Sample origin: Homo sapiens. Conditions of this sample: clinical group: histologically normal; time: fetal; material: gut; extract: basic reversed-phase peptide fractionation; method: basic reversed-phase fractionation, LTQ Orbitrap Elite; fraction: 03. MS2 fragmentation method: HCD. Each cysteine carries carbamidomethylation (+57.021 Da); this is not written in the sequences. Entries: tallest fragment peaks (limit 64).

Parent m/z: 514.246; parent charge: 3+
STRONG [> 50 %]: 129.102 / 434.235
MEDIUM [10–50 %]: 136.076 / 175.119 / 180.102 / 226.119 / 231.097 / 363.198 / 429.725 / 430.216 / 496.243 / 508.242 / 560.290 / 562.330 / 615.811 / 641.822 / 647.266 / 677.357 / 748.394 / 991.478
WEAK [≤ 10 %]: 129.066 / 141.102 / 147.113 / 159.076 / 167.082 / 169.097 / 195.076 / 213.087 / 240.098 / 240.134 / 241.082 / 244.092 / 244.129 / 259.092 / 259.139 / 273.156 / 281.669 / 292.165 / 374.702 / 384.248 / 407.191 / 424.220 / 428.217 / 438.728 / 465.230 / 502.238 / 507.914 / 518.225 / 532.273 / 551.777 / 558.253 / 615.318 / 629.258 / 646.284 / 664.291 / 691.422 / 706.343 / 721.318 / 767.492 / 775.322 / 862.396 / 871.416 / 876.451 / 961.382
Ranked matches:
1) EQ(deam)YKDQADKASTR - 99%
Molecular formula: C63H101N19O26; Calculated mass: 1539.7165 Da; Species: Homo sapiens; Order taken from the database: S11-T12
Peak identities: y1 (175.119); y3 (363.198); y4 (434.235); y5 (562.330); y5(2+) (281.669); y6 (677.357); y7 (748.394); y7(2+) (374.702); y8 (876.451); y8(2+) (438.728); y9 (991.478); y9(2+) (496.243); y10(2+) (560.290); y11(2+) (641.822); y11(3+) (428.217); y12(2+) (706.343); b2 (259.092); y2-NH3 (259.139); y5-NH3(2+) (273.156); y8-H2O(2+) (429.725); y8-NH3(2+) (430.216); y10-NH3(2+) (551.777); b2-H2O (241.082); b5-H2O (647.266); b6-H2O (775.322); b8-H2O (961.382); a2 (231.097); prec-H2O(3+) (508.242); int. AS (159.076); int. DQ (244.092); int. KD (244.129); int. YK (292.165); int. YKD (407.191); Y immonium (136.076)